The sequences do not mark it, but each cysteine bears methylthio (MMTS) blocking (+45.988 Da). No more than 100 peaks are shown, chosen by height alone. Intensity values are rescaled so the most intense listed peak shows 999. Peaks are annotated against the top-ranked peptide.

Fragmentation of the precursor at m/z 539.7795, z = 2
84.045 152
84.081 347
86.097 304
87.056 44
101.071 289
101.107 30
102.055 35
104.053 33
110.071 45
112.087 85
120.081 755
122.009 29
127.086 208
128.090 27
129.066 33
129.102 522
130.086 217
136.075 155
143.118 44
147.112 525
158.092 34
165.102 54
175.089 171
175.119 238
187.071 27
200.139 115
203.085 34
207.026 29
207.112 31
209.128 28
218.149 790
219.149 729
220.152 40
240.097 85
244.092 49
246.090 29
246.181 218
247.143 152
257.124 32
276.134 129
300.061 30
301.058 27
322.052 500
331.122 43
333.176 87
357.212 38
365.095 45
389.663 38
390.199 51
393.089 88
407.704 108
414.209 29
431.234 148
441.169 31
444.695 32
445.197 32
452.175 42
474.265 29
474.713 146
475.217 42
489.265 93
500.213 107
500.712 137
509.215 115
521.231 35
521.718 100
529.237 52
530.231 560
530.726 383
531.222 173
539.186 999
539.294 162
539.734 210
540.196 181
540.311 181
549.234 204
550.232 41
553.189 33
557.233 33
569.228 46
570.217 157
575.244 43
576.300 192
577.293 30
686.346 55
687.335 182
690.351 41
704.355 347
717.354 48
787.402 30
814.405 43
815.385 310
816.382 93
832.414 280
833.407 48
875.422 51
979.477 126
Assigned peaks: 147.112 [y1 +K]; 246.181 [y2 +V]; 489.265 [y4 +NE]; 576.300 [y5 +S]; 704.355 [y6 +Q]; 832.414 [y7 +Q]; 979.477 [y8 +F]; 247.143 [b2 +VF]; 129.102 [y1-H2O]; 130.086 [y1-NH3]; 357.212 [y3-H2O]; 686.346 [y6-H2O]; 687.335 [y6-NH3]; 814.405 [y7-H2O]; 815.385 [y7-NH3]; 407.704 [y7-H2O²⁺]; 219.149 [a2]; 331.122 [int SNE]; 84.045 [imm(E-H2O)]; 84.081 [imm(K-NH3)]; 87.056 [imm(N)]; 101.071 [imm(Q)]; 101.107 [imm(K)]; 102.055 [imm(E)]; 120.081 [imm(F)]; 220.152 [a2 13C]; 816.382 [y7-NH3 13C]
Possible peptides:
- VFQQSNEVK: confident, 99%
Modifications: none
Elemental formula: C47H75N13O16
Monoisotopic mass: 1077.5455 Da
Error: -1.0 ppm
Bonds covered: 7 of 8
Protein: Cullin-8 (RTT101, P47050)
Species: Saccharomyces cerevisiae
Precursor neutral mass: 1077.544 Da

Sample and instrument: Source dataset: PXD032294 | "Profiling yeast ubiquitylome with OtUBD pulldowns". The sample was sourced from Saccharomyces cerevisiae. Yeast grown in YPD to mid-log phase and lysed by cryogrinding with NEM. Lysate was native or urea-denatured, then pulled down with OtUBD or control resin and eluted with glycine pH 2.5. Proteins were MMTS-alkylated, trypsin-digested and analysed by LC-MS/MS on a Q Exactive. Sample conditions: material: whole cell lysate, affinity pulldown eluate; medium: YPD; time: mid-exponential phase. Digestion of the proteins employed trypsin. Which instrument? Q Exactive.